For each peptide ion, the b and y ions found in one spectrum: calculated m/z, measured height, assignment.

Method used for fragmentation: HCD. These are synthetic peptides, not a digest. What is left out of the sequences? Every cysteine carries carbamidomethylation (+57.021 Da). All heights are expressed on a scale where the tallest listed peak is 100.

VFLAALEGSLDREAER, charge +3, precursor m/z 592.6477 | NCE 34
175.119 10 y1
247.144 31 b2
330.675 9 y5 2+
360.228 6 b3
375.199 5 y3
431.265 1 b4
488.246 1 y8 2+
504.241 3 y4
516.757 23 y9 2+
581.278 14 y10 2+
637.820 21 y11 2+
660.342 5 y5
673.339 43 y12 2+
708.857 82 y13 2+
765.400 100 y14 2+
838.934 23 y15 2+
1032.507 1 y9

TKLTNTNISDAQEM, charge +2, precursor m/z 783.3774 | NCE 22
150.058 24 y1
230.150 14 b2
279.101 32 y2
407.159 29 y3
444.282 12 b4
478.197 12 y4
544.783 11 b10 2+
644.331 51 b12 2+
659.372 16 b6
680.256 44 y6
708.852 100 b13 2+
773.415 15 b7
886.499 72 b8
973.531 13 b9
1088.558 26 b10
1159.595 44 b11
1287.654 65 b12

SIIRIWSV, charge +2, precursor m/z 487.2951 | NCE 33
118.086 19 y1
201.123 17 b2
205.118 24 y2
428.756 4 b7 2+
470.309 12 b4
583.393 17 b5
660.383 14 y5
769.472 21 b6
773.467 100 y6
856.504 14 b7

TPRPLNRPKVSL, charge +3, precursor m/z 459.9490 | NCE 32
132.102 61 y1
199.108 2 b2
219.134 83 y2
226.634 1 b4 2+
318.202 2 y3
355.209 9 b3
407.251 17 y7 2+
418.248 23 b7 2+
446.297 1 y4
466.775 2 b8 2+
512.319 8 y9 2+
530.822 100 b9 2+
543.350 10 y5
565.346 15 b5
580.357 92 b10 2+
590.370 4 y10 2+
623.873 60 b11 2+
638.896 28 y11 2+
679.389 3 b6
813.494 2 y7
835.490 2 b7
1023.631 3 y9

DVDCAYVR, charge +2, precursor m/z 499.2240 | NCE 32
175.119 19 y1
215.103 21 b2
274.187 7 y2
330.130 4 b3
334.663 3 y5 2+
437.251 17 y3
508.288 28 y4
668.318 45 y5
783.345 100 y6

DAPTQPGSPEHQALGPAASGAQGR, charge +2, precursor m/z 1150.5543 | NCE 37
175.119 10 y1
187.071 4 b2
232.140 9 y2
284.124 9 b3
360.199 7 y3
385.172 9 b4
431.236 5 y4
488.258 14 y5
513.230 6 b5
575.290 22 y6
646.327 17 y7
660.842 12 y14 2+
717.364 5 y8
754.337 3 b8
773.890 11 y16 2+
814.417 44 y9
817.406 4 y17 2+
845.916 3 y18 2+
871.438 100 y10
894.443 42 y19 2+
984.522 46 y11
1055.559 62 y12
1057.522 11 y22 2+
1093.041 2 y23 2+
1117.491 4 b11
1183.618 37 y13
1245.549 4 b12
1316.587 4 b13
1320.677 28 y14
1429.671 2 b14
1449.719 5 y15
1486.692 1 b15
1546.772 33 y16
1633.804 4 y17
1690.826 5 y18
1787.878 32 y19